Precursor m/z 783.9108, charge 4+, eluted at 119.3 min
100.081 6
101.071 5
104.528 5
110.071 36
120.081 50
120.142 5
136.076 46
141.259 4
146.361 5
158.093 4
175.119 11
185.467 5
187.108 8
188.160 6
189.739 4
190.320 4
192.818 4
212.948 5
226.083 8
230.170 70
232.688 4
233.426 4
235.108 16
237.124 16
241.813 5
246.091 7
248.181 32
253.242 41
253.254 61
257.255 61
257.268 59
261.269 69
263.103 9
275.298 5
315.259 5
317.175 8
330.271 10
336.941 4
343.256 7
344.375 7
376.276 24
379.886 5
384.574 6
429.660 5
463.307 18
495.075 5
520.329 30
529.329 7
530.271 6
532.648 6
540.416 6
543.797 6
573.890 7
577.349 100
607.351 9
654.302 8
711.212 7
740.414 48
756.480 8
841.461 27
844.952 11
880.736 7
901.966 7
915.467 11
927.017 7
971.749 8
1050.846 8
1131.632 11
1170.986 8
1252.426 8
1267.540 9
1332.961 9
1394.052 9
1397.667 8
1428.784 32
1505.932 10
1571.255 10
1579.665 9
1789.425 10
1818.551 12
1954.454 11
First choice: VSFSHNGK(+229.16)LIDFNNQFDVTYGGSK(+229.16) (0.90)
Elemental formula: C136[13C]8H216N34[15N]2O42; Theoretical neutral mass: 3131.6082 Da; Cleavages seen: 10 of 23; Order taken from the database: V1-S2, F3-K8, L9-N13, Q15-V18
Fragment annotation: y1 = 376.276 | y2 = 463.307 | y3 = 520.329 | y4 = 577.349 | y5 = 740.414 | y6 = 841.461 | b2 = 187.108 | b8^2 = 543.797 | b13^2 = 844.952 | b14^2 = 901.966 | b6-H2O = 654.302 | internal NGK(+229.16) = 529.329 | imm Q = 101.071 | imm H = 110.071 | imm F = 120.081 | imm Y = 136.076 | tag ion = 230.170

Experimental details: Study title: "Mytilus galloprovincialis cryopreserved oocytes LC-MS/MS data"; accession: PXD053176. Sample species: Mytilus galloprovincialis. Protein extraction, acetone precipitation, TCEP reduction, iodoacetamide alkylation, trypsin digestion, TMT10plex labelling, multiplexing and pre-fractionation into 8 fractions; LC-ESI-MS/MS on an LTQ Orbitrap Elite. Sample conditions: material: oocytes; multiplexed conditions: seawater control, DMSO 1.5 M, ethylene glycol 1.5 M, each cryoprotectant with flash freezing or monitored slow freezing; fraction: 8. For digestion, trypsin was used. Measured on LTQ Orbitrap Elite.